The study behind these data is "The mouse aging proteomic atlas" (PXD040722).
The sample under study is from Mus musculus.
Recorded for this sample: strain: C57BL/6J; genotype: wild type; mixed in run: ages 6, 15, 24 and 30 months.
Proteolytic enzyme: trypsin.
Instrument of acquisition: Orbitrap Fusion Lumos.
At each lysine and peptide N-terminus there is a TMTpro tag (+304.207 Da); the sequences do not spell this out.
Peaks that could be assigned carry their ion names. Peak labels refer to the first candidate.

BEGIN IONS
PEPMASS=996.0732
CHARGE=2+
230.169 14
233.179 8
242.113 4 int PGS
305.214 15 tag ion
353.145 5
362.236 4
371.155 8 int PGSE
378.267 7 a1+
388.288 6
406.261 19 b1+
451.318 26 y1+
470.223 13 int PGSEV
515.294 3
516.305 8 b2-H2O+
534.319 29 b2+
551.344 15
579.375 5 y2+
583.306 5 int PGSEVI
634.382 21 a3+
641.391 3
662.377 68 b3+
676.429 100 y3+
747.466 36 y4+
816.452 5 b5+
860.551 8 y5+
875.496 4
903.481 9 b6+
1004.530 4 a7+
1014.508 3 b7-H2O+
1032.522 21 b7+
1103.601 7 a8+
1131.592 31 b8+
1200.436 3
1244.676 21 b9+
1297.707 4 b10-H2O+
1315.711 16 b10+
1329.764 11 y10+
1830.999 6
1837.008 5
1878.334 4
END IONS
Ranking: {"TQQPGSEVIAPQK": "99%"}
Modifications: only the fixed ones
Calculated monoisotopic mass: 1990.1344 Da
Matched intensity: 86%
Backbone bonds with an ion: 11 of 12
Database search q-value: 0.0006
Taxon: Mus musculus
Neutral mass: 1990.132 Da
Order not shown by the fragments: P4-G5